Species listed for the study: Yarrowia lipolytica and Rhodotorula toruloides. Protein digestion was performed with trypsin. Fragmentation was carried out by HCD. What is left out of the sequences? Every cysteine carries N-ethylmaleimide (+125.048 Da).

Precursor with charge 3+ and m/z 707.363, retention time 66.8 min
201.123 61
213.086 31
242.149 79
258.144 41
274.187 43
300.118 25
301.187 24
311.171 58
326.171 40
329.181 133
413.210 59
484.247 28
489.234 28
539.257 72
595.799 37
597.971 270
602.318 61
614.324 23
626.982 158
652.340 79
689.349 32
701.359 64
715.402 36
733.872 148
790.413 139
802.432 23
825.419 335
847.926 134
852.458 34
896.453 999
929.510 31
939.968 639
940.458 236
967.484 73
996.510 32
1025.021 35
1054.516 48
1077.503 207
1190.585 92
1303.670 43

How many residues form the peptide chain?
Its length is 20 residues.

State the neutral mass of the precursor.
2119.067 Da, which is the difference m/z − 1.00728 multiplied by 3.

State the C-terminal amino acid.
Arginine (R)

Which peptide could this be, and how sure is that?
#1 AGISPDLYLIHDPNGGPEVR	very strong

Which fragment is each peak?
internal-IS = 201.123 | internal-PD = 213.086 | b3 = 242.149 | internal-GIS = 258.144 | y2 = 274.187 | internal-SPD = 300.118 | a4 = 301.187 | b4-H2O = 311.171 | internal-PDL = 326.171 | b4 = 329.181 | y8(2+) = 413.210 | internal-PDLY = 489.234 | y10(2+) = 539.257 | y11(2+) = 595.799 | internal-PDLYL = 602.318 | y6 = 614.324 | y17(3+) = 626.982 | y12(2+) = 652.340 | p-H2O(3+) = 701.359 | internal-PDLYLI = 715.402 | y13(2+) = 733.872 | y14(2+) = 790.413 | y8 = 825.419 | y15(2+) = 847.926 | y16(2+) = 896.453 | y17(2+) = 939.968 | y18(2+) = 996.510 | y19(2+) = 1025.021 | y10 = 1077.503 | y11 = 1190.585 | y12 = 1303.670